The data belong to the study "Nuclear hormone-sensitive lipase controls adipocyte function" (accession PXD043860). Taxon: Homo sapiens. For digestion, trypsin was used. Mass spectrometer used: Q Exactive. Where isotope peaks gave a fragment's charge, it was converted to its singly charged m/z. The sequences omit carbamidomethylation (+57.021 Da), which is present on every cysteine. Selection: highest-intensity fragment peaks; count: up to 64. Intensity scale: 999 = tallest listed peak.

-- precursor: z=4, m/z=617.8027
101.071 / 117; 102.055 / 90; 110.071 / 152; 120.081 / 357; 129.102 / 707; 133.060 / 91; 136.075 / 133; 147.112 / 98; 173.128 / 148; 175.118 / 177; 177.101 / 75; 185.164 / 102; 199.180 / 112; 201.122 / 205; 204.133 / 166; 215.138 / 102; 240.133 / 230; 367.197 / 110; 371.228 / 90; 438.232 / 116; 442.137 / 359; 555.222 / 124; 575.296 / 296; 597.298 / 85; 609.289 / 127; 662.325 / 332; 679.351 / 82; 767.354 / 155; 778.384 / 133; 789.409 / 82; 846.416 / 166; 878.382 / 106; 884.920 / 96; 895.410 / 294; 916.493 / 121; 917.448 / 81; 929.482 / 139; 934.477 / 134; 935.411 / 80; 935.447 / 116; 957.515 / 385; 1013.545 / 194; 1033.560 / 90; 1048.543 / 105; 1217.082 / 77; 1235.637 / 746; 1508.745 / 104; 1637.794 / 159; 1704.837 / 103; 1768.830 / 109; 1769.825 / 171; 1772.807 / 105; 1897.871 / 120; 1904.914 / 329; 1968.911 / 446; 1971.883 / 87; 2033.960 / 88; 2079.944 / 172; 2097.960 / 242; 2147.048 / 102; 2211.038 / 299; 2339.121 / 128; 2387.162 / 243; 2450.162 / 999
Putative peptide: EKLEAEMEAARHEHQLM[+15.9949]LMR (prob. 0.55); EKLEAEMEAARHEHQLMLM[+15.9949]R (prob. 0.40)
Taxon: Homo sapiens; Precursor neutral mass: 2467.182 Da
Annotated peaks (top candidate): 1968.911 y16, 662.325 y5-NH3, 1904.914 y16-CH4SO, 2211.038 y18, 895.410 b15++, 2097.960 y17, 240.133 b2-H2O, 175.118 y1, 2079.944 y17-H2O, 1769.825 y14 13C, 1637.794 y13, 110.071 immonium H, 2339.121 y19, 1897.871 y15, 101.071 immonium Q, 1768.830 y14, 1772.807 b15-NH3, 1508.745 y12, 1704.837 y14-CH4SO, 2147.048 y18-CH4SO, 884.920 y14++, 371.228 b3, 102.055 a1, 2033.960 y17-CH4SO, 679.351 y5